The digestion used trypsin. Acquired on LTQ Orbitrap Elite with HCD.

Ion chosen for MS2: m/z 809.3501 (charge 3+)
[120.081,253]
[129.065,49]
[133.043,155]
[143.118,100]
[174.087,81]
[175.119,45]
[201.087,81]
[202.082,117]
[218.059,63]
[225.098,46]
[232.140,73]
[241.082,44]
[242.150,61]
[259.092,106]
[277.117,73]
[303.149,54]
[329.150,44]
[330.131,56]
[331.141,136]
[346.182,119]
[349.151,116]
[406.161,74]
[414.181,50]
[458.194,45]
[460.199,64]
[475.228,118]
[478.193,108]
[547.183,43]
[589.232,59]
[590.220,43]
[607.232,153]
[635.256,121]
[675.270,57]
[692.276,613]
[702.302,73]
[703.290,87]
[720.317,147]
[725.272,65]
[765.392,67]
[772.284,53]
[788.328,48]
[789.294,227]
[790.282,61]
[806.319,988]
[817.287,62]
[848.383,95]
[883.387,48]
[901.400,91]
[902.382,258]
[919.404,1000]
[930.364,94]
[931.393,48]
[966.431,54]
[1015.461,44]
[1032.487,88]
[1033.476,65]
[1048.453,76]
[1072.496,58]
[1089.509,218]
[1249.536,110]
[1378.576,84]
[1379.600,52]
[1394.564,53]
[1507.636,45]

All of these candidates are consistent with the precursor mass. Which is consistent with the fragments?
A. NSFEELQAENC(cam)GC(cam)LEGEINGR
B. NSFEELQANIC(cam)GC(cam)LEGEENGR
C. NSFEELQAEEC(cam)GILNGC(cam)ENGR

Select C (NSFEELQAEEC(cam)GILNGC(cam)ENGR). Matching the b and y ions to the spectrum gives 13 for A, 13 for B and 22 for C.

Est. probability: 99%
Ion assignments: imm. F = 120.081 | imm. C(cam) = 133.043 | a2 = 174.087 | y1 = 175.119 | AE internal = 201.087 | b2 = 202.082 | C(cam)G internal = 218.059 | y2 = 232.140 | EE-H2O internal = 241.082 | LQ internal = 242.150 | EE internal = 259.092 | FE internal = 277.117 | AEE internal = 330.131 | b3-H2O = 331.141 | y3 = 346.182 | b3 = 349.151 | FEE internal = 406.161 | y4-NH3 = 458.194 | y8++ = 460.199 | y4 = 475.228 | b4 = 478.193 | b5-H2O = 589.232 | b5 = 607.232 | y5 = 635.256 | y6 = 692.276 | b6-H2O = 702.302 | b6-NH3 = 703.290 | b6 = 720.317 | y7-NH3 = 789.294 | y7 = 806.319 | b7 = 848.383 | b8-H2O = 901.400 | b8-NH3 = 902.382 | b8 = 919.404 | y9-NH3 = 1015.461 | y9 = 1032.487 | b9 = 1048.453 | y10 = 1089.509 | y11 = 1249.536 | y12 = 1378.576 | b12 = 1394.564 | b13 = 1507.636